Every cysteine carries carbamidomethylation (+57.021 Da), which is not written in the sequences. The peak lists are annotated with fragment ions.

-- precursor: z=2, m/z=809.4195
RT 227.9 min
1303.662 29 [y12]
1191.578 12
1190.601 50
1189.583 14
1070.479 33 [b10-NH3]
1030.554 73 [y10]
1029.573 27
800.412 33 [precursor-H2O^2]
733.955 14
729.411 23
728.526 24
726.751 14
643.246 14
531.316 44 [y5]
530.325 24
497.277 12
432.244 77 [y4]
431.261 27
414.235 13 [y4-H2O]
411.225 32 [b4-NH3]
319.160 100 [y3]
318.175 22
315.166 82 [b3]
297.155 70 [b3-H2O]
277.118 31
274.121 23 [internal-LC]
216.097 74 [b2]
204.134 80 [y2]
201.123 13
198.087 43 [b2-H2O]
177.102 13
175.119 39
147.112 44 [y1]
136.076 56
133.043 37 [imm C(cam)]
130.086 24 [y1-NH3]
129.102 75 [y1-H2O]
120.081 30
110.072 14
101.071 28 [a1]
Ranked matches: {"QSVLCGSQNIVLN[Deamidated]GK": "high"}
Modifications: deamidation on N13
Chemical formula: C67H116N20O24S
Explained intensity: 68%
Bond coverage: 8 of 14
Protein match: Dynactin subunit 5 (DCTN5, Q9BTE1)
Protein positions: 25-39
Observed mass: 1616.824 Da

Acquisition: The material is from Homo sapiens. The sample: material: ejaculated spermatozoa. Protease: trypsin. These are HCD spectra.